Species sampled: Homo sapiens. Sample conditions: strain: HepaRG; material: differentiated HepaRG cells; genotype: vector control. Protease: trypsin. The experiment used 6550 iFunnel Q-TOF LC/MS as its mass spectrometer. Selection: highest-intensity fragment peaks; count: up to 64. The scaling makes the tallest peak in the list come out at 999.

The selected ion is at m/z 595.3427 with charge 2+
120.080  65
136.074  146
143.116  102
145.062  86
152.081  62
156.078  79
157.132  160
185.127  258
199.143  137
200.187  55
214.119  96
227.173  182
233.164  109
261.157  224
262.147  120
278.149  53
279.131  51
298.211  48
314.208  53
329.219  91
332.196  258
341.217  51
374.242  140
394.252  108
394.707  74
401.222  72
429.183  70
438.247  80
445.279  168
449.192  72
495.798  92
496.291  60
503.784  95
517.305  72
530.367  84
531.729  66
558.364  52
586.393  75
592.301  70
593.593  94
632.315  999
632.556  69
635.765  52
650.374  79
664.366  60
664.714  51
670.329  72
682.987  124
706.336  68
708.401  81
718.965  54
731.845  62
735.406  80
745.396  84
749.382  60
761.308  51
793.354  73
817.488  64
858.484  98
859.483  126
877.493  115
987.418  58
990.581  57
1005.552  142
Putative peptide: ALFLLPC(cam)ISR
Confidence: confident
Calculated mass: 1188.6689 Da; Matched intensity: 39%; Bonds covered: 5 of 9; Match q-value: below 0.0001; Organism: Homo sapiens; Measured neutral mass: 1188.671 Da; Order not fixed by the main ion series: A1-L2, P6-I8, S9-R10
Peak assignments:
120.080  65 = imm. F
136.074  146 = unassigned
143.116  102 = unassigned
145.062  86 = unassigned
152.081  62 = unassigned
156.078  79 = unassigned
157.132  160 = a2
185.127  258 = b2
199.143  137 = unassigned
200.187  55 = unassigned
214.119  96 = unassigned
227.173  182 = unassigned
233.164  109 = unassigned
261.157  224 = unassigned
262.147  120 = y2
278.149  53 = unassigned
279.131  51 = unassigned
298.211  48 = unassigned
314.208  53 = unassigned
329.219  91 = unassigned
332.196  258 = b3
341.217  51 = unassigned
374.242  140 = internal LFL
394.252  108 = unassigned
394.707  74 = unassigned
401.222  72 = unassigned
429.183  70 = unassigned
438.247  80 = unassigned
445.279  168 = b4
449.192  72 = unassigned
495.798  92 = unassigned
496.291  60 = unassigned
503.784  95 = unassigned
517.305  72 = unassigned
530.367  84 = a5
531.729  66 = unassigned
558.364  52 = b5
586.393  75 = unassigned
592.301  70 = unassigned
593.593  94 = unassigned
632.315  999 = y5
632.556  69 = unassigned
635.765  52 = unassigned
650.374  79 = unassigned
664.366  60 = unassigned
664.714  51 = unassigned
670.329  72 = unassigned
682.987  124 = unassigned
706.336  68 = unassigned
708.401  81 = unassigned
718.965  54 = unassigned
731.845  62 = unassigned
735.406  80 = unassigned
745.396  84 = y6
749.382  60 = unassigned
761.308  51 = unassigned
793.354  73 = unassigned
817.488  64 = unassigned
858.484  98 = y7
859.483  126 = unassigned
877.493  115 = unassigned
987.418  58 = unassigned
990.581  57 = unassigned
1005.552  142 = y8